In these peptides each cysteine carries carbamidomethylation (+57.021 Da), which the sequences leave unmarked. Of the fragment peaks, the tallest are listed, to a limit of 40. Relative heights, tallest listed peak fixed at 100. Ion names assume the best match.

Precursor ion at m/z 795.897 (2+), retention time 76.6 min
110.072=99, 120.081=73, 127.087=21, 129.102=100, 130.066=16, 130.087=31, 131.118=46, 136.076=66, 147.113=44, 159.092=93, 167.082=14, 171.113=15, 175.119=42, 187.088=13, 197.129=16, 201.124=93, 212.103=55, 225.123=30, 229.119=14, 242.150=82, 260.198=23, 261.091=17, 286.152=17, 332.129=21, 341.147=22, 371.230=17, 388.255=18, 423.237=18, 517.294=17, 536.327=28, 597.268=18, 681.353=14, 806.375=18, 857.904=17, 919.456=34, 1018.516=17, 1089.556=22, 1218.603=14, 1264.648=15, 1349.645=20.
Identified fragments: 129.10 is y1-18 | 242.15 is b2 | 147.11 is y1 | 919.46 is y7 | 130.09 is y1-17 | 225.12 is b2-17 | 260.20 is y2 | 1089.56 is y9 | 332.13 is internal MEA | 1349.65 is y11 | 388.26 is y3 | 806.38 is y6 | 371.23 is y3-17 | 1018.52 is y8 | 517.29 is y4 | 1218.60 is y10
Possible peptides:
1. LQMEAVLCEEQLK [near certain]
Chemical formula: C67H115N17O23S2 | Theoretical neutral mass: 1589.7793 Da | Share of listed intensity explained: 38% | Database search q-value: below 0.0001 | Protein match: Plectin (PYGM, A0ABI7VTX6) | Species: Felis catus | Observed mass: 1589.779 Da | Stretches of unproven order: L1-Q2, C8-E9

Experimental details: The origin of the sample is Felis catus. The sample: material: brain tissue; health: healthy. Digestion enzyme: trypsin. The instrument was Q Exactive HF, and the fragmentation method was HCD.